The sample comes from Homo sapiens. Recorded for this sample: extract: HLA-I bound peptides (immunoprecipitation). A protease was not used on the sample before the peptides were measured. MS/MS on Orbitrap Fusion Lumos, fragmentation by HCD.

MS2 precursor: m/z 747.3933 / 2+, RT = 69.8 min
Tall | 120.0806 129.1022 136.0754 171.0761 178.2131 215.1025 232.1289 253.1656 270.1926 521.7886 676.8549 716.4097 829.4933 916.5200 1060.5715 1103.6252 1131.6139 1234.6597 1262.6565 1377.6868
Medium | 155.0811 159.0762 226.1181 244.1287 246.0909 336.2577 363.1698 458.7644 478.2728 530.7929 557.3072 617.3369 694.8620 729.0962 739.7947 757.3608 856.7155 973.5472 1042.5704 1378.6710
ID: LRPSYVLSGSAMNV
Confidence: 99%
Lower-ranked matches: none
Theoretical neutral mass: 1492.7708 Da; Share of listed intensity explained: 66%; Bond coverage: 9 of 13; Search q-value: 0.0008; Organism: Homo sapiens
Fragment ions: 232.13 y2; 363.17 y3; 270.19 b2; 617.34 b5; 716.41 b6; 829.49 b7; 916.52 b8; 458.76 b8++; 973.55 b9; 1060.57 b10; 530.79 b10++; 1131.61 b11; 1262.66 b12; 215.10 y2-NH3; 253.17 b2-NH3; 478.27 b9-H2O++; 1042.57 b10-H2O; 521.79 b10-H2O++; 557.31 b11-H2O++; 1103.63 a11; 1234.66 a12; 159.08 internal SA; 246.09 internal MN; 136.08 imm Y